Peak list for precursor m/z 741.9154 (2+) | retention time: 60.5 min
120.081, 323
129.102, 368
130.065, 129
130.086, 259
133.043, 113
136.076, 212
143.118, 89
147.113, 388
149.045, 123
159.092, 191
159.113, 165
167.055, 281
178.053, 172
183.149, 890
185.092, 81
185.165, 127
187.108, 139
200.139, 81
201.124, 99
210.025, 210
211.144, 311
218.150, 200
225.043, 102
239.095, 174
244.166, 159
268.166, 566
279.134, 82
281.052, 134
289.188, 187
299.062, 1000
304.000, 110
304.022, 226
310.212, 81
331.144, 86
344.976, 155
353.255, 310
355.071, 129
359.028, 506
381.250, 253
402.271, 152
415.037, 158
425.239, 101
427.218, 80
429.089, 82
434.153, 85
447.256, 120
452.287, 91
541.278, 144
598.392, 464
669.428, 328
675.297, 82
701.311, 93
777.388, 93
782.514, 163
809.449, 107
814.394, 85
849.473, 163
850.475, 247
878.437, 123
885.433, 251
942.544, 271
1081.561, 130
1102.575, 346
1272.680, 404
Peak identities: y1 (147.113), y2 (218.150), y3 (289.188), y4 (402.271), y6 (598.392), y7 (669.428), y8 (782.514), y9 (942.544), y10 (1102.575), y12 (1272.680), b2 (211.144), b3 (268.166), b4 (381.250), b5 (541.278), b6 (701.311), b7 (814.394), b8 (885.433), b10 (1081.561), y1-H2O (129.102), y1-NH3 (130.086), y2-H2O (200.139), y2-NH3 (201.124), a2 (183.149), a4 (353.255), int PVL (310.212), int GLC[Carbamidomethyl] (331.144), int LC[Carbamidomethyl]C[Carbamidomethyl] (434.153), int PVLAA (452.287), imm C(cam) (133.043)
Assignment: PIGLC[Carbamidomethyl]C[Carbamidomethyl]IAPVLAAK (0.99)
Molecular formula: C66H115N17O17S2
Theoretical neutral mass: 1481.8098 Da
Error: +4.3 ppm
Explained intensity: 53%
Bond coverage: 11 of 13
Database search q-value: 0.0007
Protein's organism: Homo sapiens
Measured neutral mass: 1481.816 Da

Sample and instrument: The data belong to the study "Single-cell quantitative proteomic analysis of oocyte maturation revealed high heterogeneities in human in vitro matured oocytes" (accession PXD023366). Sample from Homo sapiens. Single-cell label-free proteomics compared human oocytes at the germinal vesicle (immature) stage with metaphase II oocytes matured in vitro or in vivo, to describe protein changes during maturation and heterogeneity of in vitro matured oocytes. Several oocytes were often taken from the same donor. Sample conditions: material: oocyte (single cell); time: germinal vesicle stage; treatment: none (immature). For digestion, trypsin was used. Note that the data were acquired on Q Exactive HF with HCD fragmentation.